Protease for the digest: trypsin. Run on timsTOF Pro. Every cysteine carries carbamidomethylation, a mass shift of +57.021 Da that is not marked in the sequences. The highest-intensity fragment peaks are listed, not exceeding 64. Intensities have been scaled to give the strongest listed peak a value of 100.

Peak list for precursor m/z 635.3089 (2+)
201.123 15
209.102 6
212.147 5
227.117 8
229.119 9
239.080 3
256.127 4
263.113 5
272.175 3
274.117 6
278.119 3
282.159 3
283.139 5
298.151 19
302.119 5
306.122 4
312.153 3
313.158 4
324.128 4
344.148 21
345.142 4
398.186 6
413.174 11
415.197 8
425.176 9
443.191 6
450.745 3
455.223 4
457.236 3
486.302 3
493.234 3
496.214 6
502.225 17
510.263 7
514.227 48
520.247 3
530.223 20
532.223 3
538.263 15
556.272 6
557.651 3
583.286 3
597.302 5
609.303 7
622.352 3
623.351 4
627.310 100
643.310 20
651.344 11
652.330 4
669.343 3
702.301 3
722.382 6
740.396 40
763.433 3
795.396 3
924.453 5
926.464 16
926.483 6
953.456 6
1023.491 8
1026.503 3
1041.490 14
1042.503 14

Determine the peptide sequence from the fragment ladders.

The precursor is at m/z 635.3089, its charge is 2+, and its neutral mass is 1268.603 Da.

From the C-terminus, the y series, with water plus one proton (19.018) as its origin:
y2 227.117: +208.099 = a gap consistent with A + H
y3 298.151: +71.034 = A
y4 413.174: +115.023 = D
y5 514.227: +101.053 = T
y6 627.310: +113.083 = L/I
y7 740.396: +113.086 = L/I
y8 926.464: +186.068 = W
y9 1041.490: +115.026 = D
Gap from the last y ion to MH+: 228.12 = a gap consistent with D + L/I, or E + V

b ladder (N-terminus first), start = proton (1.007):
b2 229.119: +228.112 = a gap consistent with D + L/I, or E + V, or M + P
b3 344.148: +115.029 = D
b4 530.223: +186.075 = W
b5 643.310: +113.087 = L/I

The steps fix [gap 228.112]DWLLTDA[gap 208.099], where a mass stands for residues that they leave open. Mass does not tell L from I, so L stands for either.

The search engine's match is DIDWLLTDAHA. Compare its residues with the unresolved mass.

- DI: calculated 228.111, observed 228.112
- HA: calculated 208.096, observed 208.099
Peptide mass: 1268.604 Da (calculated).

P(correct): 0.99
Labelled peaks:
a2 201.123
y2-H2O 209.102
y2 227.117
b2 229.119
y3 298.151
internal DAH 324.128
b3 344.148
y4 413.174
internal IDW 415.197
internal TDAH 425.176
y5-H2O 496.214
y5 514.227
b4 530.223
y6-H2O 609.303
y6 627.310
b5 643.310
y7-H2O 722.382
y7 740.396
y8 926.464
y9-H2O 1023.491
y9 1041.490